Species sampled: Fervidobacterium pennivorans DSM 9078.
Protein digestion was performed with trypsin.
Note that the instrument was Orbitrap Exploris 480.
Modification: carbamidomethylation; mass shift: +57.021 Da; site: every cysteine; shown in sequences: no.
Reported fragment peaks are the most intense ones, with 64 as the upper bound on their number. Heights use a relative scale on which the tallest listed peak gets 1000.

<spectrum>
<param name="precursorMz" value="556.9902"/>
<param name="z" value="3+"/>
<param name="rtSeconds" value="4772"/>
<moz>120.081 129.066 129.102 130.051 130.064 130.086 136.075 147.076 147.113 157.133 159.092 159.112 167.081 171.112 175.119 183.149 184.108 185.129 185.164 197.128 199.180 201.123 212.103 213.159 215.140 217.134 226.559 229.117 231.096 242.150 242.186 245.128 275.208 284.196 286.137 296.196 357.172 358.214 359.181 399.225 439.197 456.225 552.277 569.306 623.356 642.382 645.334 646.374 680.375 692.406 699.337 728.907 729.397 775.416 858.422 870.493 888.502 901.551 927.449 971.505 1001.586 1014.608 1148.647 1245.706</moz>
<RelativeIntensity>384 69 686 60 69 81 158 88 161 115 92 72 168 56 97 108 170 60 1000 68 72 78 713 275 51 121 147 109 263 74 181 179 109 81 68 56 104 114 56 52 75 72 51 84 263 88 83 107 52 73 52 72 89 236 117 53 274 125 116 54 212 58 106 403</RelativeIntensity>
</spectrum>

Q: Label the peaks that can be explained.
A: 147.113 [y1+ +K], 275.208 [y2+ +K], 646.374 [y5+ +EEI], 775.416 [y6+ +E], 888.502 [y7+ +L], 1001.586 [y8+ +L], 1148.647 [y9+ +F], 1245.706 [y10+ +P], 623.356 [y10++], 680.375 [y11++ +N], 728.907 [y12++ +P], 213.159 [b2+ +IV], 129.102 [y1-H2O+], 130.086 [y1-NH3+], 870.493 [y7-H2O+], 185.164 [a2+], 358.214 [int(PFL)], 456.225 [int(PNPF)], 569.306 [int(PNPFL)], 120.081 [immonium F]

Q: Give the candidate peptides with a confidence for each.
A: IVPNPFLLEEEIKK
How sure: 0.99

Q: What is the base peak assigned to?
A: The ion observed at m/z 185.164 is a2+. It represents the first 2 residues (IV), charge 1+, minus CO.

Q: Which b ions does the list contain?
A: b2.

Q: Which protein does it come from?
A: Nucleoside-diphosphate-sugar pyrophosphorylase family protein (Ferpe_1864, H9UEH1), residues 340 to 353.